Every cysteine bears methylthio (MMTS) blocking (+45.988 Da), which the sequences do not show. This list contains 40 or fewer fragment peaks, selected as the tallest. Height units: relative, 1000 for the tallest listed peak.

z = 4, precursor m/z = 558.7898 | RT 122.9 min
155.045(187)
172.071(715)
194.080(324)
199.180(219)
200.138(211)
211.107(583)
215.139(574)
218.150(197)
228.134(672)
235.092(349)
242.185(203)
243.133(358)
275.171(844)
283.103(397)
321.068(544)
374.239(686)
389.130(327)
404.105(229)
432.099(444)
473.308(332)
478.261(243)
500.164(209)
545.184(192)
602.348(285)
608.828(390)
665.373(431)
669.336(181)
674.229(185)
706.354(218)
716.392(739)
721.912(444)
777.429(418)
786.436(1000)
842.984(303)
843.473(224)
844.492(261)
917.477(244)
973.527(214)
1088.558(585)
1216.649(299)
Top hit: VQGNCIEILKDEKNEVVGAK
Confidence in the match: firm
Monoisotopic mass: 2231.1290 Da | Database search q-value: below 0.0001 | Protein: Squalene epoxidase ERG1 (ERG1, P32476) | Precursor neutral mass: 2231.130 Da | Residues whose order the peaks leave open: V1-Q2, G3-N4, A19-K20
Peak assignments:
ion	m/z
int(GN)	172.071
a2	200.138
b2-NH3	211.107
int(IE-CO)	215.139
y2	218.150
b2	228.134
int(LK)	242.185
int(IE)	243.133
y3	275.171
int(GNC)	321.068
y4	374.239
y5	473.308
y9-H2O++	478.261
y6	602.348
y11++	608.828
y12++	665.373
y7	716.392
y13++	721.912
y14-H2O++	777.429
y14++	786.436
y15++	842.984
y8	844.492
y16++	917.477
y9	973.527
y10	1088.558
y11	1216.649

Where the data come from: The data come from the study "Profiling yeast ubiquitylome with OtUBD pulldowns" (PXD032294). Species sampled: Saccharomyces cerevisiae. Yeast grown in YPD to mid-log phase and lysed by cryogrinding with NEM. Lysate was native or urea-denatured, then pulled down with OtUBD or control resin and eluted with glycine pH 2.5. Proteins were MMTS-alkylated, trypsin-digested and analysed by LC-MS/MS on a Q Exactive. The sample: material: whole cell lysate, affinity pulldown eluate; medium: YPD; time: mid-exponential phase. Peptides were produced with trypsin as the protease. Instrument for these spectra: Q Exactive.